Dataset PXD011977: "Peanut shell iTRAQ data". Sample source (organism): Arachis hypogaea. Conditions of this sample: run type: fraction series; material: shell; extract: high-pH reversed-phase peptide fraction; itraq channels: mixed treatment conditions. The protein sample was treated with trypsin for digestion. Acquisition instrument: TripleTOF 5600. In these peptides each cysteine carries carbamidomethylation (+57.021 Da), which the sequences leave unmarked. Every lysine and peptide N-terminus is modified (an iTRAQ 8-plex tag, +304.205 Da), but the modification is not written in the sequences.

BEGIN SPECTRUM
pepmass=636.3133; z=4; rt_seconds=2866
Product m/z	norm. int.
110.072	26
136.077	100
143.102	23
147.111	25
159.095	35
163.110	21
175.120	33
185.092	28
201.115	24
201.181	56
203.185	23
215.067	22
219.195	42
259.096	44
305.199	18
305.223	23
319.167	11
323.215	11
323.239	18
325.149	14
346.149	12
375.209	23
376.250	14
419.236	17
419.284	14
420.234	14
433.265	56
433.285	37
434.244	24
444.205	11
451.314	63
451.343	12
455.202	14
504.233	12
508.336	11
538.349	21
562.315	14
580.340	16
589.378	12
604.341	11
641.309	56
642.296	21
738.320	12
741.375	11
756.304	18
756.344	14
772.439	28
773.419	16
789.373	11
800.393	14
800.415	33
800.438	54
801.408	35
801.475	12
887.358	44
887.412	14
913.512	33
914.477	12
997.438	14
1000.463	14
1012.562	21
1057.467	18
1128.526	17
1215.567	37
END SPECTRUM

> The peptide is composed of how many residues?
Residues: 20.

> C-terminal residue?
R, that is, arginine.

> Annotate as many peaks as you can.
mz,ion
175.120,y1 +R
375.209,y3 +EA
504.233,y4 +E
641.309,y5 +H
756.344,y6 +D
887.358,y7 +M
444.205,y7^2
1000.463,y8 +I
1057.467,y9 +G
1128.526,y10 +A
1215.567,y11 +S
433.265,b1 +Q
580.340,b2 +F
800.415,b4 +GY
913.512,b5 +I
1012.562,b6 +V
738.320,y6-H2O
562.315,b2-H2O
772.439,a4
110.072,H immonium
136.077,Y immonium

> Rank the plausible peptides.
QFGYIVLTTSAGIMDHEEAR
Est. probability: 99%
Lower-ranked matches: n/a

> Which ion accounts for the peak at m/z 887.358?
The peak at m/z 887.358 comes from y7, that is, the last 7 residues (MDHEEAR), charge 1+.

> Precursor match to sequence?
That is an error of -23.5 ppm, since the calculated m/z is 636.3283.

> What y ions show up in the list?
y1, y3, y4, y5, y6, y7, y8, y9, y10 and y11.